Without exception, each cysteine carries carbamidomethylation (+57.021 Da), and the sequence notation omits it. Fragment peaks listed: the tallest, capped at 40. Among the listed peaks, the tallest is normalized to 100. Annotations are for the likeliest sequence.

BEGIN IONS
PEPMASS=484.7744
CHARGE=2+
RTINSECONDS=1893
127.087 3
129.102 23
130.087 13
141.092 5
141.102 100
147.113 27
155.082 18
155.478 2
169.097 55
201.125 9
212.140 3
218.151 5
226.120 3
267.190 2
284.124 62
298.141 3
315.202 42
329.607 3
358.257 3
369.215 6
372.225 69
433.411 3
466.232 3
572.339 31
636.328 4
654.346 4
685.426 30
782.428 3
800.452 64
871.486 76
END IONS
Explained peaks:
mz,ion
147.113,y1
218.151,y2
315.202,y3
372.225,y4
572.339,y6
685.426,y7
800.452,y8
871.486,y9
169.097,b2
284.124,b3
654.346,b7
129.102,y1-H2O
130.087,y1-NH3
201.125,y2-NH3
466.232,b5-H2O
141.102,a2
127.087,internal-GP-CO
155.082,internal-GP
226.120,internal-GPA
Top candidate: PADLSLGPAK (confident, 99%)
Theoretical neutral mass: 967.5338 Da
Matched intensity: 95%
Backbone bonds with an ion: 8 of 9
Measured neutral mass: 967.534 Da

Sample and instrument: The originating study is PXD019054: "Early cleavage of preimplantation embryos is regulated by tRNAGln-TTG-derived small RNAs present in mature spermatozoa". The analysed material came from Sus scrofa domesticus. Recorded for this sample: material: mature oocyte lysate; extract: RNA pull-down eluate. enzyme=trypsin. The spectra were recorded on Q Exactive HF.